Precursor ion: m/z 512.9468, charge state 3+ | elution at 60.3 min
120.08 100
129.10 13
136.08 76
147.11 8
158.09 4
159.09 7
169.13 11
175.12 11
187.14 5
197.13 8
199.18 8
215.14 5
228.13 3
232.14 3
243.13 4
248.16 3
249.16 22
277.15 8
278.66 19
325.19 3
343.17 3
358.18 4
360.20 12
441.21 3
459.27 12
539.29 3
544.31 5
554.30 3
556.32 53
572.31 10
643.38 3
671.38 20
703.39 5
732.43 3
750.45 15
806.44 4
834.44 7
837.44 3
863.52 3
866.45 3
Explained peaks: [(120.08, "imm F"), (136.08, "imm Y"), (158.09, "y_1-NH3"), (169.13, "int PV-CO"), (175.12, "y_1"), (187.14, "int TI-CO"), (197.13, "int PV"), (215.14, "int TI"), (228.13, "int VQ"), (232.14, "y_2"), (278.66, "y_5++"), (325.19, "int PVQ"), (343.17, "y_3-NH3"), (358.18, "b_3"), (360.20, "y_3"), (441.21, "b_4-H2O"), (459.27, "y_4"), (539.29, "y_5-NH3"), (544.31, "a_5"), (554.30, "b_5-H2O"), (556.32, "y_5"), (572.31, "b_5"), (643.38, "a_6"), (671.38, "b_6"), (703.39, "y_6"), (806.44, "a_7"), (834.44, "b_7"), (866.45, "y_7")]
Putative IDs:
  PPYTIVYFPVQGR (99%)
PTMs: none | Formula: C75H109N17O18 | Calculated monoisotopic mass: 1535.8136 Da | Matched intensity: 80% | Bonds covered: 9 of 12 | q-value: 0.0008 | Neutral mass: 1535.819 Da

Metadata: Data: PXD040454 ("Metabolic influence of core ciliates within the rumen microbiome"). This one is from Capra hircus. Recorded for this sample: material: rumen fluid. The protease used was trypsin. Instrument | Q Exactive HF.